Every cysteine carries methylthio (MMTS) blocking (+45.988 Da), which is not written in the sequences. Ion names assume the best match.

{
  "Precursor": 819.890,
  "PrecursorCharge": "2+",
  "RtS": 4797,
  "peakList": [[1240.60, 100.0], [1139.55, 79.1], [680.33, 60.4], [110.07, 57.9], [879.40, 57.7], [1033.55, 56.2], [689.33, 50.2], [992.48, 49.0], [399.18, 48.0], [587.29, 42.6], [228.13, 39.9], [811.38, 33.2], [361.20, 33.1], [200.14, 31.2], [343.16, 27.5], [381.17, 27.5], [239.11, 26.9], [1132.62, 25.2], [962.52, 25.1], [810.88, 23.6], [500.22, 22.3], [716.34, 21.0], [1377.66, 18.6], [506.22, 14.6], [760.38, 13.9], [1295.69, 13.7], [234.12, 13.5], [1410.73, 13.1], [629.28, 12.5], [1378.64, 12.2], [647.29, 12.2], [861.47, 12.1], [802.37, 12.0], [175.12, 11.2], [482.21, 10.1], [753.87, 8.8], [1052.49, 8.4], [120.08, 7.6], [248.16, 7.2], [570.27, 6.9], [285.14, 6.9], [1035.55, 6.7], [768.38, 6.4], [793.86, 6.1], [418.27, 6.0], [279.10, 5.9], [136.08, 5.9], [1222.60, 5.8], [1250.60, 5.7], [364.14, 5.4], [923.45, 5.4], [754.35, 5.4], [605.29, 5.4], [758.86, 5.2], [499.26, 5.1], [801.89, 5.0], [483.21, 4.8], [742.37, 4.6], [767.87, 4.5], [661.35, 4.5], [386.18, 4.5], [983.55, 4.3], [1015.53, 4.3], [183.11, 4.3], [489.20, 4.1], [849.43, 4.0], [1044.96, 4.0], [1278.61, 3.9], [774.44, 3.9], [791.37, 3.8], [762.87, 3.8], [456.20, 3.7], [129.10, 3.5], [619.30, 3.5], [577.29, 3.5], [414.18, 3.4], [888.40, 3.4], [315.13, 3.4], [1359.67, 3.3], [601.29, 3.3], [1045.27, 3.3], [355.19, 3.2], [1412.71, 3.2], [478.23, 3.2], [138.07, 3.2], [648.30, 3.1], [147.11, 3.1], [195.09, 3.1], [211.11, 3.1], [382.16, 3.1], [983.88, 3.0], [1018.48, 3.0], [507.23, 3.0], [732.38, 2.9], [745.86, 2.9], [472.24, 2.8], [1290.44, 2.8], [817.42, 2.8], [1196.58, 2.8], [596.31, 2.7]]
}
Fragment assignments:
y_1 +R: 175.12
y_2 +W: 361.20
y_4 +PE: 587.29
y_5 +E: 716.34
y_6 +Y: 879.40
y_7 +L: 992.48
y_8 +F: 1139.55
y_9 +T: 1240.60
y_10 +H: 1377.66
y_10^2+: 689.33
y_11^2+ +F: 762.87
b_3 +NFH: 399.18
b_4 +T: 500.22
b_5 +F: 647.29
b_6 +L: 760.38
b_7 +Y: 923.45
b_8 +E: 1052.49
y_9-H2O: 1222.60
y_10-H2O^2+: 680.33
y_11-NH3^2+: 754.35
b_3-H2O: 381.17
b_4-H2O: 482.21
b_5-H2O: 629.28
b_6-H2O: 742.37
a_2: 234.12
a_5: 619.30
a_6: 732.38
p-H2O^2+: 810.88
p-NH3^2+: 811.38
internal HT: 239.11
internal FH: 285.14
internal FHT: 386.18
internal HTFL: 499.26
imm H: 110.07
imm F: 120.08
imm Y: 136.08
First choice: NFHTFLYEPEWR (prob. 0.99)
Monoisotopic mass: 1637.7627 Da
Intensity explained: 64%
Bonds covered: 10 of 11
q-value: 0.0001
Source protein: Squalene synthase (Fdft1, Q02769)
Residues: 99-110
Observed mass: 1637.765 Da
Another precursor seems to contribute: NLDYVATSINEAVTK, charge 2, m/z 819.43; its peaks: y_1 147.11, b_2 228.13, y_2 248.16, b_3 343.16, b_4 506.22, b_5 605.29, y_6 661.35, y_8 861.47, y_9 962.52, y_10 1033.55, y_11 1132.62, y_12 1295.69

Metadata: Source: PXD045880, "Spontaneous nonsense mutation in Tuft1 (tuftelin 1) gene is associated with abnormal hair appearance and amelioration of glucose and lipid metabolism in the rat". The sample comes from Rattus norvegicus. Liver powder solubilised in 1% SDS, reduced with TCEP, alkylated with MMTS, SP4 cleanup, Lys-C/trypsin digestion, C18 desalting; 50 cm C18 nanoLC, 120 min gradient, Orbitrap Exploris 480 DDA with FAIMS (-40/-60 V). Sample conditions: strain: BXH6 recombinant inbred; material: liver; genotype: Tuft1 nonsense mutant. The enzyme used for digestion was trypsin. The mass spectrometer used was Orbitrap Exploris 480, with HCD as the fragmentation method.